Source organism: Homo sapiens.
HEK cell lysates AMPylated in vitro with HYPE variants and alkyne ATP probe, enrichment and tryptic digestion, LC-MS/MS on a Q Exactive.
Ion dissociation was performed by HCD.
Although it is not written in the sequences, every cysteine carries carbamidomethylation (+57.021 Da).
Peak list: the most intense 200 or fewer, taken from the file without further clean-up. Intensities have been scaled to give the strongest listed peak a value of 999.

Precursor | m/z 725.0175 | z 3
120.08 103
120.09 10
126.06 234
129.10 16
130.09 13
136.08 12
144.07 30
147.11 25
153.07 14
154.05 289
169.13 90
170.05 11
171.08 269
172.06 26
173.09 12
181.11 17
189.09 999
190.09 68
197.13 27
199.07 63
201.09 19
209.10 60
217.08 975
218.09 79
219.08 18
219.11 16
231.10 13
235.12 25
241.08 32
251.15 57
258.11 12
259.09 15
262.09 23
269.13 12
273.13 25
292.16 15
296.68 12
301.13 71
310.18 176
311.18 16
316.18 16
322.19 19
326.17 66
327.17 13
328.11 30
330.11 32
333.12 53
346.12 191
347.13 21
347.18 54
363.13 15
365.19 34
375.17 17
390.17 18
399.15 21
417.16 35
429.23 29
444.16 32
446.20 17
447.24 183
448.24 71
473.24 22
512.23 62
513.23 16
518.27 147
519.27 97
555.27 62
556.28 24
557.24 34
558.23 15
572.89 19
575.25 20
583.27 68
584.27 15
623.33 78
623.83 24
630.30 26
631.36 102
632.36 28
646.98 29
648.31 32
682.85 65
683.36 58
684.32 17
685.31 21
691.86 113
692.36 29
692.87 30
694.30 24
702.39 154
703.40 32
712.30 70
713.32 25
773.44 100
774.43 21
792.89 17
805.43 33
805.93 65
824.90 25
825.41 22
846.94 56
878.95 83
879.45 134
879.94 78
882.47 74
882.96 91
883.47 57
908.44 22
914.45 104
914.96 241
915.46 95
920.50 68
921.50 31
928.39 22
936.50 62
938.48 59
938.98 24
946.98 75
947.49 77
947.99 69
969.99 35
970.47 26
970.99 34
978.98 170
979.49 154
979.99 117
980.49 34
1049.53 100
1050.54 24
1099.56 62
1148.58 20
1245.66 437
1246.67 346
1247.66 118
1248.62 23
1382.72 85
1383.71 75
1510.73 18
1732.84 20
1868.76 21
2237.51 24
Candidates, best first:
1) SEEAM(ox)NLHPVEFAALAHYK 99%
Molecular formula: C97H145N25O30S | Theoretical neutral mass: 2172.0310 Da | Precursor error: -0.1 ppm | Protein match: Protein adenylyltransferase FICD (FICD, Q9BVA6) | Observed mass: 2172.031 Da
Fragment annotation: 120.08 -> imm. F, 129.10 -> y1-H2O, 130.09 -> y1-NH3, 136.08 -> imm. Y, 147.11 -> y1, 169.13 -> int(PV-CO), 173.09 -> int(EA-CO), 181.11 -> int(AH-CO), 189.09 -> a2, 190.09 -> a2 isotope, 197.13 -> int(PV), 199.07 -> b2-H2O, 201.09 -> int(EA), 209.10 -> int(AH), 217.08 -> b2, 218.09 -> b2 isotope, 219.11 -> int(FA), 231.10 -> int(EE-CO), 235.12 -> int(HP), 241.08 -> int(EE-H2O), 251.15 -> int(LH), 259.09 -> int(EE), 262.09 -> int(M(ox)N), 273.13 -> int(HY-CO), 292.16 -> y2-H2O, 301.13 -> int(HY), 310.18 -> y2, 316.18 -> y5²⁺, 322.19 -> int(LAH), 326.17 -> int(PVE), 327.17 -> int(PVE) isotope, 328.11 -> b3-H2O, 333.12 -> int(AM(ox)N), 346.12 -> b3, 347.13 -> b3 isotope, 365.19 -> int(NLH), 375.17 -> int(M(ox)NL), 399.15 -> b4-H2O, 417.16 -> b4, 429.23 -> y3-H2O, 447.24 -> y3, 448.24 -> y3 isotope, 473.24 -> int(PVEF), 512.23 -> int(M(ox)NLH), 513.23 -> int(M(ox)NLH) isotope, 518.27 -> y4, 519.27 -> y4 isotope, 623.33 -> y11²⁺, 623.83 -> y11²⁺ isotope, 631.36 -> y5, 632.36 -> y5 isotope, 682.85 -> y12-H2O²⁺, 691.86 -> y12²⁺, 692.36 -> y12²⁺ isotope, 692.87 -> y12²⁺ 2nd isotope, 702.39 -> y6, 703.40 -> y6 isotope, 773.44 -> y7, 805.43 -> y14²⁺, 846.94 -> y15-CH4SO²⁺, 878.95 -> y15²⁺, 879.45 -> y15²⁺ isotope, 920.50 -> y8, 921.50 -> y8 isotope, 946.98 -> y17-CH4SO²⁺, 969.99 -> y17-H2O²⁺, 970.47 -> y17-NH3²⁺, 978.98 -> y17²⁺, 979.49 -> y17²⁺ isotope, 979.99 -> y17²⁺ 2nd isotope, 980.49 -> y17²⁺ 3rd isotope, 1245.66 -> y11, 1246.67 -> y11 isotope, 1382.72 -> y12, 1383.71 -> y12 isotope